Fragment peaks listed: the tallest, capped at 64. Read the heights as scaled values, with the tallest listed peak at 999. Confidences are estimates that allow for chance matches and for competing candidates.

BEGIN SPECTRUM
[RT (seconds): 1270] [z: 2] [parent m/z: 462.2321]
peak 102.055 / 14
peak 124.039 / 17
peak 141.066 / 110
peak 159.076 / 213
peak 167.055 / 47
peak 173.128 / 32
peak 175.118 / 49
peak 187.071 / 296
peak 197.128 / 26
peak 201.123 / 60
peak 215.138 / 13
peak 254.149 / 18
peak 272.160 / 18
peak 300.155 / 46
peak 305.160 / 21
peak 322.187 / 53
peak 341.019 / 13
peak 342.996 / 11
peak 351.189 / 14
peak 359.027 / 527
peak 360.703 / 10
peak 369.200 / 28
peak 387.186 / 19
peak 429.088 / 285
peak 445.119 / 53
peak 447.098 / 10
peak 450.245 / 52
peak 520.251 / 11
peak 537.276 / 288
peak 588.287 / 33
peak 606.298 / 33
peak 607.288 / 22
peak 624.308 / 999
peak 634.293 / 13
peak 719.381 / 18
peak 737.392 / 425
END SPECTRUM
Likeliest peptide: GEISSQFR
How sure: firm, 99%
Modified residues: none
Calculated monoisotopic mass: 922.4508 Da
Mass error: -1.3 ppm
Intensity explained: 69%
Assignments: 175.118 y(1), 322.187 y(2), 450.245 y(3), 537.276 y(4), 624.308 y(5), 737.392 y(6), 369.200 y(6)^2, 187.071 b(2), 300.155 b(3), 387.186 b(4), 305.160 y(2)-NH3, 520.251 y(4)-NH3, 606.298 y(5)-H2O, 607.288 y(5)-NH3, 719.381 y(6)-H2O, 159.076 a(2), 272.160 a(3), 173.128 int IS-CO, 201.123 int IS, 102.055 immonium E

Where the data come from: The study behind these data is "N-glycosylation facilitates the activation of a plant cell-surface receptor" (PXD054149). Organism of origin: Arabidopsis thaliana. Conditions of this sample: material: seedlings, MIK2-HA gel band; genotype: 35S::MIK2-HA overexpression; time: 2 weeks; medium: 1/2 MS plates; extract: anti-HA immunoprecipitation, in-gel trypsin digest. Digest: trypsin. These are HCD spectra acquired on Orbitrap Fusion Lumos.